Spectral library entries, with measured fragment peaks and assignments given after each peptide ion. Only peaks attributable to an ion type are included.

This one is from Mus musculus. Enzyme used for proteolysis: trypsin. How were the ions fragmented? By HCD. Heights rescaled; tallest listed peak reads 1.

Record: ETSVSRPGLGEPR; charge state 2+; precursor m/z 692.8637
102.055:0.02[a1]  112.087:0.03[imm. R-17]  157.108:0.01[y1-18]  158.092:0.02[y1-17]  159.113:0.02[int(SV-28)]  175.119:0.11[y1]  187.108:0.01[int(SV)]  203.102:0.03[a2]
213.087:0.02[b2-18]  231.097:0.02[b2]  254.161:0.02[y2-18]  255.145:0.14[y2-17]  272.171:1.00[y2]  300.119:0.05[b3-18]  318.130:0.02[b3]  363.201:0.01[y7^2+]
399.188:0.03[b4-18]  454.230:0.02[int(PGLGE)]  458.236:0.02[y4]  484.767:0.01[y9^2+]  486.219:0.01[b5-18]  577.817:0.01[y11^2+]  619.336:0.01[y12-18^2+]  628.341:0.17[y6]
632.335:0.01[a6]  642.321:0.01[b6-18]  660.331:0.08[b6]  683.857:0.31[parent-18^2+]  708.366:0.01[y7-17]  725.394:0.25[y7]  864.469:0.03[y8-17]  927.492:0.01[b9]
951.501:0.11[y9-17]  984.511:0.06[b10]  1050.571:0.02[y10-17]  1085.558:0.19[a11]  1095.541:0.06[b11-18]  1113.552:0.68[b11]  1137.602:0.04[y11-17]  1210.607:0.02[b12]
Estimated probability: 0.99

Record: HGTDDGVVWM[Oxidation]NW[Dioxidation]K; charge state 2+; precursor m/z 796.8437
110.071:1.00[imm. H]  129.102:0.22[y1-18]  130.086:0.06[y1-17]  147.113:0.10[y1]  159.092:0.07[imm. W]  167.093:0.07[a2]  195.088:0.56[b2]  296.135:0.07[b3]
348.155:0.09[y2-17]  365.182:0.09[y2]  411.162:0.11[b4]  462.199:0.05[y3-17]  479.225:0.16[y3]  508.179:0.04[b5-18]  526.190:0.16[b5]  562.262:0.15[y4-64]
565.200:0.05[b6-18]  583.211:0.06[b6]  626.260:0.12[y4]  654.284:0.15[a7]  664.269:0.07[b7-18]  682.279:0.28[b7]  748.342:0.20[y5-64]  753.353:0.10[a8]
763.338:0.06[b8-18]  764.845:0.34[parent-64^2+]  781.348:0.33[b8]  787.839:0.10[parent-18^2+]  812.340:0.18[y5]  847.411:0.10[y6-64]  911.409:0.09[y6]  939.433:0.06[a9]
967.428:0.11[b9]  1003.502:0.09[y8-64]  1050.465:0.05[y8-17]  1067.498:0.08[y8]  1114.463:0.03[b10]  1118.532:0.05[y9-64]  1164.510:0.03[y9-18]  1182.525:0.04[y9]
1233.554:0.03[y10-64]  1297.552:0.03[y10]  1334.602:0.07[y11-64]  1391.623:0.12[y12-64]  1398.600:0.05[y11]  1455.622:0.09[y12]
Estimated probability: 0.90

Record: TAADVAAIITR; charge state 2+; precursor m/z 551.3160
115.087:0.03[int(AA-28)]  143.082:0.04[int(AA)]  145.097:0.98[a2]  155.081:0.02[b2-18]  158.092:0.02[y1-17]  171.113:0.02[int(VA)]  173.092:1.00[b2]  175.119:0.13[y1]
187.071:0.04[int(AD)]  215.139:0.03[int(IT)]  226.118:0.04[b3-18]  244.129:0.13[b3]  256.165:0.04[int(AAI)]  258.108:0.10[int(AAD)]  259.140:0.05[y2-17]  276.167:0.06[y2]
286.140:0.07[int(ADV)]  341.146:0.06[b4-18]  357.177:0.07[int(AADV)]  359.156:0.26[b4]  372.224:0.04[y3-17]  389.252:0.10[y3]  430.229:0.06[a5]  440.214:0.04[b5-18]
458.225:0.04[b5]  502.335:0.16[y4]  511.251:0.03[b6-18]  573.372:0.43[y5]  644.409:1.00[y6]  743.477:0.45[y7]  841.478:0.38[y8-17]  858.504:0.56[y8]
911.529:0.02[y9-18]  929.541:0.83[y9]  1000.579:0.06[y10]
Estimated probability: 0.99

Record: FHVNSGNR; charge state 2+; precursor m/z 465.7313
110.071:0.47[imm. H]  112.087:0.03[imm. R-17]  120.081:0.19[imm. F]  158.092:0.03[y1-17]  175.119:0.12[y1]  209.140:0.13[int(HV-28)]  237.135:0.20[int(HV)]  257.140:0.22[a2]
272.135:0.03[y2-17]  285.135:0.68[b2]  329.157:0.02[y3-17]  346.183:0.02[y3]  383.191:0.02[y7-18^2+]  383.683:0.03[y7-17^2+]  384.203:0.11[b3]  392.196:0.45[y7^2+]
416.189:0.02[y4-17]  433.215:0.08[y4]  457.217:0.02[parent-17^2+]  530.231:0.06[y5-17]  547.258:0.54[y5]  628.318:0.02[y6-18]  629.299:0.06[y6-17]  646.326:1.00[y6]
783.384:0.04[y7]
Estimated probability: 0.99